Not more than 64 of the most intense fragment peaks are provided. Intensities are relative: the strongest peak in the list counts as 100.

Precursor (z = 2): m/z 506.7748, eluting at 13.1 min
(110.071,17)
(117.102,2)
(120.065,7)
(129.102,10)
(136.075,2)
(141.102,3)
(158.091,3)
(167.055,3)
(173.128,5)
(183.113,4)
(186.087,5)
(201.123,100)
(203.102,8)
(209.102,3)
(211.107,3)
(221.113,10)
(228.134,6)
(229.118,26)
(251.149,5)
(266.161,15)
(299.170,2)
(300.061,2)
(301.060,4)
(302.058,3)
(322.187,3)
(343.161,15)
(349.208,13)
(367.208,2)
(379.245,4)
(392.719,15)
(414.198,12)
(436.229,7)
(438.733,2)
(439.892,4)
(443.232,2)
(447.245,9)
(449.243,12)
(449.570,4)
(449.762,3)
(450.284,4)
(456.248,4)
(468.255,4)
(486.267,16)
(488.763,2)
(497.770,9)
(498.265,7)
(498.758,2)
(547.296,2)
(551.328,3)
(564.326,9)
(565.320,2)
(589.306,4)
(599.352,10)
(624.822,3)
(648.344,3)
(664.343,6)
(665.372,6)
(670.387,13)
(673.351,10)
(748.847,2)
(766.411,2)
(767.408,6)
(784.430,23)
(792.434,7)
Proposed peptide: DLNALHKTT
Estimated confidence: confident, 99%
Precursor mass error: +0.1 ppm | Share of listed intensity explained: 77% | Protein match: Semenogelin-1 (SEMG1, P04279) | Location: 86-94 | Protein's organism: Homo sapiens | Specificity: one end was not made by the enzyme | Order not fixed by the main ion series: D1-L2
Marked peaks:
* 110.071 = H immonium
* 120.065 = y1+
* 158.091 = NA-CO internal
* 186.087 = NA internal
* 201.123 = a2+
* 203.102 = y2-H2O+
* 211.107 = b2-H2O+
* 221.113 = y2+
* 228.134 = LN internal
* 229.118 = b2+
* 251.149 = LH internal
* 266.161 = HK internal
* 299.170 = LNA internal
* 322.187 = ALH internal
* 343.161 = b3+
* 349.208 = y3+
* 367.208 = HKT internal
* 379.245 = LHK internal
* 392.719 = y7++
* 414.198 = b4+
* 436.229 = NALH internal
* 438.733 = b8-NH3++
* 447.245 = b8++
* 450.284 = ALHK internal
* 468.255 = y4-H2O+
* 486.267 = y4+
* 497.770 = parent-H2O++
* 498.265 = parent-NH3++
* 599.352 = y5+
* 664.343 = b6+
* 670.387 = y6+
* 767.408 = y7-NH3+
* 784.430 = y7+
* 792.434 = b7+

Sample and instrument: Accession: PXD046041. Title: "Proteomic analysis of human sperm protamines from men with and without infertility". Species sampled: Homo sapiens. Sample conditions: material: sperm; extract: acid-extracted protamines, gel bands of protamine 1 and 2. Proteins were digested with chymotrypsin. The spectra were recorded on Orbitrap Fusion Lumos.